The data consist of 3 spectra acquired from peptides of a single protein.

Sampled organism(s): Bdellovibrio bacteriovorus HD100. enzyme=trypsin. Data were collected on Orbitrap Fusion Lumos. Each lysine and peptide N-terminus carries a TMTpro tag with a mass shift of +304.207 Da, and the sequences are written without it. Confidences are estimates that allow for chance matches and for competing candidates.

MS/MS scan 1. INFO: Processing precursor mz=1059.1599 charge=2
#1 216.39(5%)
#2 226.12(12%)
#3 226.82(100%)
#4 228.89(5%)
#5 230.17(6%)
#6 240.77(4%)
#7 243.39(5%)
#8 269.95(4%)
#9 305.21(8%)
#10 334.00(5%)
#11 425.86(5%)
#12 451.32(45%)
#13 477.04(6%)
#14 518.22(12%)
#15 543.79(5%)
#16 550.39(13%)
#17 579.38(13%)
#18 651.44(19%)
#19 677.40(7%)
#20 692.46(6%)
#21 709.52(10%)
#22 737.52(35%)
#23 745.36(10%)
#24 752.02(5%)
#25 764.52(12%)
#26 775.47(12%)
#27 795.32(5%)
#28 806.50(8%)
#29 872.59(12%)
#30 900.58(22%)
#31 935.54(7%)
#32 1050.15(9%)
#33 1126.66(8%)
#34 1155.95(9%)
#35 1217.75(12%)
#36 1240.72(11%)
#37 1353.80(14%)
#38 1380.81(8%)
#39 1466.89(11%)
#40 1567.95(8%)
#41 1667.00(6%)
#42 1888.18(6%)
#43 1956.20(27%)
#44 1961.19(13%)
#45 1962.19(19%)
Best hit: KYPENILTVK
Estimated confidence: 99%
Peaks accounted for: 305.21 (whole tag) | 451.32 (y(1)) | 550.39 (y(2)) | 651.44 (y(3)) | 677.40 (b(6)^2) | 709.52 (a(1)) | 737.52 (b(1)) | 764.52 (y(4)) | 775.47 (b(8)-H2O^2) | 872.59 (a(2)) | 900.58 (b(2)) | 1050.15 (prec-H2O^2) | 1217.75 (y(8)) | 1240.72 (b(5)) | 1353.80 (b(6)) | 1380.81 (y(9)) | 1466.89 (b(7)) | 1567.95 (b(8)) | 1667.00 (b(9))

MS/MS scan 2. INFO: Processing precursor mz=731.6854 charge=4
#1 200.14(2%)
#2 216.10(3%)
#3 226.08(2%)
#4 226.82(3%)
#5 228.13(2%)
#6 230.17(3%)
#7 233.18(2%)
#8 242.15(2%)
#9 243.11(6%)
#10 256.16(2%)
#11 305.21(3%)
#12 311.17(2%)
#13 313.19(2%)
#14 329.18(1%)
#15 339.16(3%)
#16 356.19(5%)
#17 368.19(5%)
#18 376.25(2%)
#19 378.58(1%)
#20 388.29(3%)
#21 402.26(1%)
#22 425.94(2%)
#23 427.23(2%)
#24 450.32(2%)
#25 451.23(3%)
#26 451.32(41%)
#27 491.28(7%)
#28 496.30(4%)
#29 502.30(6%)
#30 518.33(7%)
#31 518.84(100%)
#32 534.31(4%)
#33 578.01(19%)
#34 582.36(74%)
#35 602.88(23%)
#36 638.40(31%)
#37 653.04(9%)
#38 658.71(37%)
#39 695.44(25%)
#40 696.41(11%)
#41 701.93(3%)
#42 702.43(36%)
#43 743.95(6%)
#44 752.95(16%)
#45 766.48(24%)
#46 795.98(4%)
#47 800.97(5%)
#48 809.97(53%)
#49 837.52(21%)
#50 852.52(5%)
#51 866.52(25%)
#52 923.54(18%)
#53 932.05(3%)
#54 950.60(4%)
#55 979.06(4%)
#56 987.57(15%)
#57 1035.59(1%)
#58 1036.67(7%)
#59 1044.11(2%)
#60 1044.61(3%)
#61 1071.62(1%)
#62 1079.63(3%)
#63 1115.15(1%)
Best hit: ADLKPAAQTNINQLAAIMK
Estimated confidence: 99%
Peaks accounted for: 200.14 (int(NI-CO)) | 216.10 (int(TN)) | 228.13 (int(NI)) | 242.15 (int(QL)) | 243.11 (int(NQ)) | 256.16 (int(LAA)) | 305.21 (whole tag) | 311.17 (int(TNI-H2O)) | 313.19 (int(QLA)) | 329.18 (int(TNI)) | 356.19 (int(INQ)) | 368.19 (int(PAAQ)) | 376.25 (b(1)) | 427.23 (int(NQLA)) | 451.32 (y(1)) | 491.28 (b(2)) | 518.84 (b(4)^2) | 582.36 (y(2)) | 602.88 (b(6)^2) | 638.40 (b(7)^2) | 695.44 (y(3)) | 702.43 (b(8)^2) | 743.95 (b(9)-H2O^2) | 752.95 (b(9)^2) | 766.48 (y(4)) | 800.97 (b(10)-H2O^2) | 809.97 (b(10)^2) | 837.52 (y(5)) | 866.52 (b(11)^2) | 923.54 (b(12)^2) | 950.60 (y(6)) | 979.06 (b(13)-NH3^2) | 987.57 (b(13)^2) | 1035.59 (b(14)-NH3^2) | 1036.67 (b(4)) | 1044.11 (b(14)^2) | 1044.61 (b(14)^2 isotope) | 1079.63 (b(15)^2) | 1115.15 (b(16)^2)

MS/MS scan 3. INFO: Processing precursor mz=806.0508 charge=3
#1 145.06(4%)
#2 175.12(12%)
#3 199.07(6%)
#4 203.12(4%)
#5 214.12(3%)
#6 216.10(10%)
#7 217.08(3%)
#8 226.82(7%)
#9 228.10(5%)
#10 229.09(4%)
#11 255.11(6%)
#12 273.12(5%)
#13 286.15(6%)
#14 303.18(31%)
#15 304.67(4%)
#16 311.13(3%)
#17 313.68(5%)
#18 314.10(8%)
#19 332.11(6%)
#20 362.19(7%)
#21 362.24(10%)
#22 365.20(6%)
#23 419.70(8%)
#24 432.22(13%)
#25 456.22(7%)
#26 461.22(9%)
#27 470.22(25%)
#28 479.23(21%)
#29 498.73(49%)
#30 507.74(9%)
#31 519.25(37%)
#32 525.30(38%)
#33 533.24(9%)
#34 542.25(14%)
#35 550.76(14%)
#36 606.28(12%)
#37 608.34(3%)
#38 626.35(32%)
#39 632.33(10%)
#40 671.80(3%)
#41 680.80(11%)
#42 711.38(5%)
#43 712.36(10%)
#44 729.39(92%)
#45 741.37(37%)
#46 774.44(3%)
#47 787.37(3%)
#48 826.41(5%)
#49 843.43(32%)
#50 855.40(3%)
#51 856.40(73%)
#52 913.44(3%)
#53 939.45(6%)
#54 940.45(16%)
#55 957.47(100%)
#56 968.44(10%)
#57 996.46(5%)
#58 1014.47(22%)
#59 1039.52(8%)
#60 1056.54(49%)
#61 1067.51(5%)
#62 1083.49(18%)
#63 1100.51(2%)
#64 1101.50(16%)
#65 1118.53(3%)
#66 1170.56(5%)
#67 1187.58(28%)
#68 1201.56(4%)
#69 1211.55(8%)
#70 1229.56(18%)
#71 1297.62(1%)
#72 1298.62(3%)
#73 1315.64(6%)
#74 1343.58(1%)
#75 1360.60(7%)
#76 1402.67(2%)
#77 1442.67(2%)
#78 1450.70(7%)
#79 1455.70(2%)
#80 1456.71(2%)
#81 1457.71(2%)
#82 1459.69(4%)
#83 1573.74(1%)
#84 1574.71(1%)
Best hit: GYTDDTGSQMVNNPLSEQR
Estimated confidence: 99%
Peaks accounted for: 145.06 (int(GS)) | 175.12 (y(1)) | 199.07 (int(TD-H2O)) | 214.12 (int(VN)) | 216.10 (int(SQ)) | 217.08 (int(TD)) | 229.09 (int(NN)) | 255.11 (int(GSQ-H2O)) | 273.12 (int(GSQ)) | 286.15 (y(2)-NH3) | 303.18 (y(2)) | 314.10 (int(TDD-H2O)) | 332.11 (int(TDD)) | 362.24 (b(1)) | 365.20 (y(6)^2) | 432.22 (y(3)) | 519.25 (y(4)) | 525.30 (b(2)) | 608.34 (b(3)-H2O) | 626.35 (b(3)) | 632.33 (y(5)) | 711.38 (y(6)-H2O) | 712.36 (y(6)-NH3) | 729.39 (y(6)) | 741.37 (b(4)) | 826.41 (y(7)-NH3) | 843.43 (y(7)) | 856.40 (b(5)) | 940.45 (y(8)-NH3) | 996.46 (b(7)-H2O) | 1014.47 (b(7)) | 1039.52 (y(9)-NH3) | 1056.54 (y(9)) | 1083.49 (b(8)-H2O) | 1101.50 (b(8)) | 1170.56 (y(10)-NH3) | 1187.58 (y(10)) | 1201.56 (a(9)) | 1211.55 (b(9)-H2O) | 1229.56 (b(9)) | 1297.62 (y(11)-H2O) | 1298.62 (y(11)-NH3) | 1315.64 (y(11)) | 1343.58 (b(10)-NH3) | 1360.60 (b(10)) | 1402.67 (y(12))

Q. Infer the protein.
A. Putative outer membrane protein (yiaD, Q6MJK7).

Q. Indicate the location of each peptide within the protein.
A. ADLKPAAQTNINQLAAIMK (109-127), KYPENILTVK (128-137), GYTDDTGSQMVNNPLSEQR (138-156).

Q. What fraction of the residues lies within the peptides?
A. Residue count: 48 covered of 214 total (22%).